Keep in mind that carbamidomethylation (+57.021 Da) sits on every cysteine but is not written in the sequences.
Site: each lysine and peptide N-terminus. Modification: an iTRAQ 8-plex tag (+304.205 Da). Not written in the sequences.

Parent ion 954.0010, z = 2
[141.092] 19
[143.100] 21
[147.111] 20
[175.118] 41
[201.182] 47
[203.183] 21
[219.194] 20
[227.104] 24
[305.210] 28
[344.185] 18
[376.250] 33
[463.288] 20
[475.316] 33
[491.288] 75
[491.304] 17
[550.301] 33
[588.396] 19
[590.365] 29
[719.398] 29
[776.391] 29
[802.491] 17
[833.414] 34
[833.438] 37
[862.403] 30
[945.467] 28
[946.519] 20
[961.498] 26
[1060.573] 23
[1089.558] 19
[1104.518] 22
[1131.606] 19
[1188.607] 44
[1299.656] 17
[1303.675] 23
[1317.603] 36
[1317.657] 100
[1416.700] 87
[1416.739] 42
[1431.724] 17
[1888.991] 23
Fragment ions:
175.118  y1 +R
550.301  y4 +FVE
776.391  y6 +PE
833.414  y7 +G
1188.607  y10 +QNL
1317.657  y11 +E
1416.700  y12 +V
491.288  b1 +W
590.365  b2 +V
719.398  b3 +E
961.498  b5 +QN
1131.606  b7 +LG
1299.656  y11-H2O
227.104  int. PE
305.210  intact tag
Leading candidate: WVEQNLGPEFVER
Posterior probability: 98%
Molecular formula: C80[13C]7H131N22[15N]O25
Monoisotopic mass: 1905.9892 Da
Precursor mass error: -0.9 ppm
Protein: 5'(3')-deoxyribonucleotidase, cytosolic type (Nt5c, Q9JM14)
Protein positions: 117-129
Taxon: Mus musculus
Observed mass: 1905.987 Da

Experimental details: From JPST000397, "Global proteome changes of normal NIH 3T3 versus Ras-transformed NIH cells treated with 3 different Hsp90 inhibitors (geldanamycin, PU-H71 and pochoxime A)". Taxon: Mus musculus. Recorded for this sample: material: cultured fibroblast cells; time: 24 h treatment; medium: DMEM with 10% fetal bovine serum; mixed in run: normal NIH-3T3 and Ras-transformed NIH-3T3 cells treated with vehicle (DMSO), geldanamycin, PU-H71 or pochoxime A. The peptides come from proteins digested with trypsin. The instrument used was TripleTOF 5600.